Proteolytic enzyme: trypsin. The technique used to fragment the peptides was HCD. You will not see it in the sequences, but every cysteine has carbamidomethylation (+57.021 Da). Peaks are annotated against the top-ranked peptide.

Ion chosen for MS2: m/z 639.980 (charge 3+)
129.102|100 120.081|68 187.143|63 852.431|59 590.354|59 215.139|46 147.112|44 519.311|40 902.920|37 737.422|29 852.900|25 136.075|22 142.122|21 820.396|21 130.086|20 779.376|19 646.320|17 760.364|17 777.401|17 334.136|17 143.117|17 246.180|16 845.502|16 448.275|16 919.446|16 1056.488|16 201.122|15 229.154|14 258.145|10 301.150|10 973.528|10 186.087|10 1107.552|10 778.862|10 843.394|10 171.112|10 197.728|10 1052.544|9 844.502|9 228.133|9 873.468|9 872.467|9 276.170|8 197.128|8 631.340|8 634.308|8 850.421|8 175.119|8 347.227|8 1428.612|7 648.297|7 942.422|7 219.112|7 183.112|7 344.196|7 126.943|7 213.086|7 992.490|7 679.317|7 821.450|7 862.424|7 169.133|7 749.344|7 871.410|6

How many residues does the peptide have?
17 residues in total.

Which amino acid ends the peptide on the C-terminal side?
That is lysine (K).

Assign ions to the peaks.
147.11 (y1) | 246.18 (y2) | 347.23 (y3) | 448.28 (y4) | 519.31 (y5) | 590.35 (y6) | 737.42 (y7) | 1056.49 (y10) | 1428.61 (y13) | 778.86 (y14(2+)) | 902.92 (y16(2+)) | 215.14 (b2) | 862.42 (b7) | 919.45 (b8) | 129.10 (y1-H2O) | 130.09 (y1-NH3) | 229.15 (y2-NH3) | 843.39 (y15-H2O(2+)) | 197.13 (b2-H2O) | 344.20 (b3-H2O) | 187.14 (a2) | 634.31 (precursor-NH3(3+)) | 183.11 (internal TV-H2O) | 201.12 (internal TV) | 219.11 (internal FA) | 258.15 (internal KE) | 276.17 (internal FK) | 334.14 (internal DFA) | 120.08 (immonium F)

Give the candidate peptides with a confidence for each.
  ITFKEQDGM[+15.9949]DFAATTVK (prob. 0.99)

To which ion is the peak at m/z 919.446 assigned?
The ion observed at m/z 919.446 is b8. It represents the first 8 residues (ITFKEQDG), charge 1+.

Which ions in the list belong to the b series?
b2, b7 and b8.

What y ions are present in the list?
y1, y2, y3, y4, y5, y6, y7, y10, y13, y14 and y16.